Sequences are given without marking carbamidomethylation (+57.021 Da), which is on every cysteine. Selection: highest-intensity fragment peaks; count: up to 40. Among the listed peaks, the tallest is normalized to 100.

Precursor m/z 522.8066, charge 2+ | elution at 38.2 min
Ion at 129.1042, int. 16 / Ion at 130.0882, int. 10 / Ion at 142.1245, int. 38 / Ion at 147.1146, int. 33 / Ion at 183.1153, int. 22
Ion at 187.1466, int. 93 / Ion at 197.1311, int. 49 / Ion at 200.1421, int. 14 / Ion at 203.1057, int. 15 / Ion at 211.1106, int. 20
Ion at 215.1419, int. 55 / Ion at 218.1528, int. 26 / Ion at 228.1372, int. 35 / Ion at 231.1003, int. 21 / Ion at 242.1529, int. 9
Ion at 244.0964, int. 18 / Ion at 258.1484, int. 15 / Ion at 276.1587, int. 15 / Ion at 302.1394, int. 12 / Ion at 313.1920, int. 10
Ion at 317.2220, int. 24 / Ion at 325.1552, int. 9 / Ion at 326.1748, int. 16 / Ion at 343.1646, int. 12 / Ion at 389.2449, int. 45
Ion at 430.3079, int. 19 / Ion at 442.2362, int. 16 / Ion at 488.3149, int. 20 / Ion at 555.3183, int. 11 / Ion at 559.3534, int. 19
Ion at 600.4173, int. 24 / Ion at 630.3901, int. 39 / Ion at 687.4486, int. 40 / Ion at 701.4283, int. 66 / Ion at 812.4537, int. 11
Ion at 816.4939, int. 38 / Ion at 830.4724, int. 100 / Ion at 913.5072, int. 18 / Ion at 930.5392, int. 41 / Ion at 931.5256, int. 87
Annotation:
147.1146,y1 +K
276.1587,y2 +E
389.2449,y3 +L
488.3149,y4 +V
559.3534,y5 +A
630.3901,y6 +A
701.4283,y7 +A
830.4724,y8 +E
931.5256,y9 +T
215.1419,b2 +IT
129.1042,y1-H2O
130.0882,y1-NH3
258.1484,y2-H2O
913.5072,y9-H2O
197.1311,b2-H2O
326.1748,b3-H2O
187.1466,a2
203.1057,int. TE-CO
231.1003,int. TE
242.1529,int. AAV
302.1394,int. TEA
313.1920,int. AAAV
343.1646,int. EAAA
Candidates: {"ITEAAAVLEK": "secure"}
Mods: none
Calculated monoisotopic mass: 1043.5863 Da
Matched intensity: 66%
Bond coverage: 9 of 9
Protein: Glycine--tRNA ligase beta subunit (glyS, A0AAW8RCC2)
Position in protein: 564-573
Neutral mass: 1043.599 Da
Probably mixed in: INESGIIVAK, 2+, precursor 522.32. Ions: y2 218.1528, b2 228.1372, y3 317.2220, y4 430.3079, y6 600.4173, y7 687.4486, y8 816.4939, y9 930.5392

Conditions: Digested with trypsin. MS instrument: Q Exactive HF-X | fragmentation: HCD.